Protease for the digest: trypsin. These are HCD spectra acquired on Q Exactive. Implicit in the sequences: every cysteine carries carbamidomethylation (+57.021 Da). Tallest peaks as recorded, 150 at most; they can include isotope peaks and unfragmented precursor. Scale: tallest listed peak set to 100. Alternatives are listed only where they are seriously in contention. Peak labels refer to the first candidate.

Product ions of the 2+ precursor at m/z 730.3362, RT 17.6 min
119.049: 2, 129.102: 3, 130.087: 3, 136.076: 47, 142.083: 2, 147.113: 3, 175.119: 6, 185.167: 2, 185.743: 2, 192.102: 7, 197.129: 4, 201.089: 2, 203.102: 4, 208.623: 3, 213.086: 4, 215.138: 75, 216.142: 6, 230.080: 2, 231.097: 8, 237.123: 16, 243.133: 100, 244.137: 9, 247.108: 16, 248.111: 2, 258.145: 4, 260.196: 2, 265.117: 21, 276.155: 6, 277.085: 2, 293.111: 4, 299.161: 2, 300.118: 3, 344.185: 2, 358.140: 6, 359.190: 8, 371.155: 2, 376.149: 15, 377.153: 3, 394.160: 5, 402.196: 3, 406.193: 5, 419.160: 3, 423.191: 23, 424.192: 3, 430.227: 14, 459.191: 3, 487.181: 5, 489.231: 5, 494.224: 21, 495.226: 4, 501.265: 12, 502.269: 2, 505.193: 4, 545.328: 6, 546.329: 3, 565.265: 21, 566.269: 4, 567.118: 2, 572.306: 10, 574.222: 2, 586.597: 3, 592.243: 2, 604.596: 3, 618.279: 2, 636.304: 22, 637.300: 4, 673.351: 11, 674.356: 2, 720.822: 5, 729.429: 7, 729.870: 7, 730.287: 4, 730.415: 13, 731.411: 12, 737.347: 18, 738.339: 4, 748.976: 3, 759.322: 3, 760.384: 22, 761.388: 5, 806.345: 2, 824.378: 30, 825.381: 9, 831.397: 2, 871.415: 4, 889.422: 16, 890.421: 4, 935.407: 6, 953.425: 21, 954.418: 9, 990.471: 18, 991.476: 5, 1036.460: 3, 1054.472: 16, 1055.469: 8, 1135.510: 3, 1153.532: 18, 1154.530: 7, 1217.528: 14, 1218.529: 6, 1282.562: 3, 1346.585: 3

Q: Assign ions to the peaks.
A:
ion	m/z
y1	147.113
y2	276.155
y3	423.191
y4	494.224
y5	565.265
y6	636.304
y7	737.347
y9	953.425
y10	1054.472
y11	1217.528
y12	1346.585
b2	243.133
b3	406.193
b7	824.378
y1-18	129.102
y1-17	130.087
y2-18	258.145
y3-64	359.190
y4-64	430.227
y5-64	501.265
y6-64	572.306
y7-64	673.351
y8-64	760.384
y9-64	889.422
y9-18	935.407
y10-64	990.471
y10-18	1036.460
y11-64	1153.532
b4-18	489.231
b5-18	618.279
b7-18	806.345
a2	215.138
int. TE-28	203.102
int. TE-18	213.086
int. TE	231.097
int. YT-28	237.123
int. YT-18	247.108
int. YT	265.117
int. M(ox)E	277.085
int. EY	293.111
int. EYT-18	376.149
int. EYT	394.160
int. AAM(ox)E	419.160
Y immonium	136.076
a2 isotope	216.142
b2 isotope	244.137
int. YT-18 isotope	248.111
int. EYT-18 isotope	377.153
y3 isotope	424.192
y4 isotope	495.226
y5-64 isotope	502.269
y5 isotope	566.269
y7-64 isotope	674.356
y8-64 isotope	761.388
b7 isotope	825.381
y9-64 isotope	890.421
y10-64 isotope	991.476
y10 isotope	1055.469
y11-64 isotope	1154.530
y11 isotope	1218.529

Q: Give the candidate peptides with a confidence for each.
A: IEYTESTAAAM(ox)EK - almost certain, 99%

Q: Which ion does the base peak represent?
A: What appears at m/z 243.133 is b2, namely the first 2 residues (IE), charge 1+.